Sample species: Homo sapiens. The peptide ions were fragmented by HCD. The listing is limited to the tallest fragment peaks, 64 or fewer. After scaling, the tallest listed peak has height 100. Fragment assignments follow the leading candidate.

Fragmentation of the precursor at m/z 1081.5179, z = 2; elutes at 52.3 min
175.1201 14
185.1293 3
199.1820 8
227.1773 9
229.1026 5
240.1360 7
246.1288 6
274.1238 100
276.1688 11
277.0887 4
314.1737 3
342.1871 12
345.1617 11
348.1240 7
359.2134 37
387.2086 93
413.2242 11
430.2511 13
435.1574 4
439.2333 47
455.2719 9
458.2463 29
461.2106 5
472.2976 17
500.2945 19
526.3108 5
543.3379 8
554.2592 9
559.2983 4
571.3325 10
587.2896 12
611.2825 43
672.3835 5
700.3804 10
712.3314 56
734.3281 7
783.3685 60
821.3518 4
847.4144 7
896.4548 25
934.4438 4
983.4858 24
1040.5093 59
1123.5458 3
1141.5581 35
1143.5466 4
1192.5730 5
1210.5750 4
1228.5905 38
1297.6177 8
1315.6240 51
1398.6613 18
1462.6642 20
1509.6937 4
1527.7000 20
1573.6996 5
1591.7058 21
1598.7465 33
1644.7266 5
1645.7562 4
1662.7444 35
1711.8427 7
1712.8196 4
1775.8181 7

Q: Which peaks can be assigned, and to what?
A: 175.1201 (y1); 276.1688 (y2); 439.2333 (y3); 554.2592 (y4); 611.2825 (y5); 712.3314 (y6); 783.3685 (y7); 896.4548 (y8); 983.4858 (y9); 1040.5093 (y10); 1141.5581 (y11); 1228.5905 (y12); 1315.6240 (y13); 1462.6642 (y14); 1591.7058 (y15); 1662.7444 (y16); 1775.8181 (y17); 274.1238 (b2); 387.2086 (b3); 500.2945 (b4); 571.3325 (b5); 700.3804 (b6); 847.4144 (b7); 934.4438 (b8); 1123.5458 (y11-18); 1210.5750 (y12-18); 1297.6177 (y13-18); 1398.6613 (y14-64); 1527.7000 (y15-64); 1573.6996 (y15-18); 1598.7465 (y16-64); 1644.7266 (y16-18); 246.1288 (a2); 359.2134 (a3); 472.2976 (a4); 543.3379 (a5); 672.3835 (a6); 185.1293 (int(IA)); 199.1820 (int(LL-28)); 227.1773 (int(LL)); 277.0887 (int(EM[Oxidation])); 314.1737 (int(IAE)); 348.1240 (int(AEM[Oxidation])); 435.1574 (int(AEM[Oxidation]S)); 461.2106 (int(IAEM[Oxidation]))

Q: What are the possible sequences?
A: C[Carbamidomethyl]LLIAEM[Oxidation]SSTGSLATGDYTR (99%)